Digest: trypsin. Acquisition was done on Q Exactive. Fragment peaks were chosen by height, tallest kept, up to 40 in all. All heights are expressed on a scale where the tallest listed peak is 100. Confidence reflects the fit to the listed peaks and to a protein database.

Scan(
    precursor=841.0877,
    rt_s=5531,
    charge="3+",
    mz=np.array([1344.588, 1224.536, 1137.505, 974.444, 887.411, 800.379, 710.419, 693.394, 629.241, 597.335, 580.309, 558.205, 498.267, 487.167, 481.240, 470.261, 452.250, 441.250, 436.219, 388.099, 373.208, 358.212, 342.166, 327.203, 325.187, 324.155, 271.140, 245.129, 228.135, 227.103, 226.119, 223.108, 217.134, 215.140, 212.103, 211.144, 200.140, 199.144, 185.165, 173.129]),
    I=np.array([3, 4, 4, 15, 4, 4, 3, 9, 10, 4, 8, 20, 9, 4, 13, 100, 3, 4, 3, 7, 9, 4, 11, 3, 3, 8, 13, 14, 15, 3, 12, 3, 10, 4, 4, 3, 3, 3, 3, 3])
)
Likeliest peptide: GNVQVVLPFLTESYSSSQDPPEK, 0.99
Modified residues: none
Chemical formula: C112H173N27O39
Share of listed intensity explained: 75%
Cleavages seen: 11 of 22
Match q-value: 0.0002
Observed mass: 2520.241 Da
Fragment matches:
373.21,y3
470.26,y4
800.38,y7
887.41,y8
974.44,y9
1137.51,y10
1224.54,y11
271.14,b3
498.27,b5
597.34,b6
710.42,b7
452.25,y4-H2O
481.24,b5-NH3
580.31,b6-NH3
693.39,b7-NH3
199.14,internal-VV
200.14,internal-VQ-CO
211.14,internal-LP
215.14,internal-LT
217.13,internal-PF-CO
227.10,internal-PE
228.14,internal-VQ
245.13,internal-PF
324.16,internal-PPE
327.20,internal-VQV
358.21,internal-LPF